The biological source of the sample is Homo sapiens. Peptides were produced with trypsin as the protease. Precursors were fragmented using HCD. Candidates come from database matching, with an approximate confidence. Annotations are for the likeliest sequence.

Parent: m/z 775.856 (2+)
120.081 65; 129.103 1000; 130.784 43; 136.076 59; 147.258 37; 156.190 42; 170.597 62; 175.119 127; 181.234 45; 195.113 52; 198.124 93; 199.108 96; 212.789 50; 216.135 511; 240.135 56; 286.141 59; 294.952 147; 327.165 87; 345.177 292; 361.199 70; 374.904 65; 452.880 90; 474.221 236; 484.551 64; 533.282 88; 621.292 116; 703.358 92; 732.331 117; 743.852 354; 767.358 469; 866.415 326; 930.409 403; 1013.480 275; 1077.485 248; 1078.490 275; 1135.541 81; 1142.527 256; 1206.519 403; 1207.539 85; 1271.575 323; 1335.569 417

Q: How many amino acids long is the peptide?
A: A total of 12 residues.

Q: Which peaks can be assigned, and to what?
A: Imm-F (120.081), Imm-Y (136.076), y1 (175.119), b2-H2O (198.124), b2-NH3 (199.108), b2 (216.135), b3-H2O (327.165), b3 (345.177), y2 (361.199), b4 (474.221), y4 (533.282), b5 (621.292), y6-CH4SO (703.358), y11 2+ (732.331), precursor-CH4SO 2+ (743.852), y6 (767.358), y7-CH4SO (866.415), y7 (930.409), y8-CH4SO (1013.480), y8 (1077.485), y8 13C (1078.490), y9-CH4SO (1142.527), y9 (1206.519), y10-CH4SO (1271.575), y10 (1335.569)

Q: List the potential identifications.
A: SKEEFYSM(ox)ATWR, 0.99